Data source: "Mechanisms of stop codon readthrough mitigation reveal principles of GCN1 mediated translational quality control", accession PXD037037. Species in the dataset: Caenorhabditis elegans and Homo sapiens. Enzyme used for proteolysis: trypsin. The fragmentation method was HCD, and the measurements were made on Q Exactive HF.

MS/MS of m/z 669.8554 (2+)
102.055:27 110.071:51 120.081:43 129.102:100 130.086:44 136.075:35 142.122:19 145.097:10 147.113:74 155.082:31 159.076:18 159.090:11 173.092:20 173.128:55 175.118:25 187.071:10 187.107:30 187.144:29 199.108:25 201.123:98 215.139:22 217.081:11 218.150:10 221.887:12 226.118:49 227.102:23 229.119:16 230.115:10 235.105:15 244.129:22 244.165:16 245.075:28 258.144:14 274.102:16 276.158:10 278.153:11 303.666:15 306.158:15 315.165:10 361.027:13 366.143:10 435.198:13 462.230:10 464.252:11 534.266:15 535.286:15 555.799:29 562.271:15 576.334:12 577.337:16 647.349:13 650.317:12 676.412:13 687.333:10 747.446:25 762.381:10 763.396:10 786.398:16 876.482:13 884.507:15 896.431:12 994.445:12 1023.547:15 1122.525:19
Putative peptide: DLPEHAVLK[+58.0055]MK - 75%
Precursor neutral mass: 1337.696 Da
Matched peaks:
102.055 27 imm E
110.071 51 imm H
120.081 43 unassigned
129.102 100 y1-18
130.086 44 y1-17
136.075 35 unassigned
142.122 19 unassigned
145.097 10 unassigned
147.113 74 y1
155.082 31 unassigned
159.076 18 unassigned
159.090 11 unassigned
173.092 20 unassigned
173.128 55 unassigned
175.118 25 unassigned
187.071 10 unassigned
187.107 30 unassigned
187.144 29 unassigned
199.108 25 unassigned
201.123 98 a2
215.139 22 unassigned
217.081 11 unassigned
218.150 10 unassigned
221.887 12 unassigned
226.118 49 unassigned
227.102 23 unassigned
229.119 16 b2
230.115 10 unassigned
235.105 15 unassigned
244.129 22 unassigned
244.165 16 unassigned
245.075 28 unassigned
258.144 14 unassigned
274.102 16 unassigned
276.158 10 unassigned
278.153 11 y2
303.666 15 unassigned
306.158 15 unassigned
315.165 10 unassigned
361.027 13 unassigned
366.143 10 unassigned
435.198 13 int PEHA
462.230 10 unassigned
464.252 11 y3
534.266 15 int PEHAV
535.286 15 unassigned
555.799 29 y9^2
562.271 15 unassigned
576.334 12 unassigned
577.337 16 y4
647.349 13 int PEHAVL
650.317 12 unassigned
676.412 13 y5
687.333 10 unassigned
747.446 25 y6
762.381 10 b7
763.396 10 unassigned
786.398 16 unassigned
876.482 13 unassigned
884.507 15 y7
896.431 12 unassigned
994.445 12 unassigned
1023.547 15 unassigned
1122.525 19 unassigned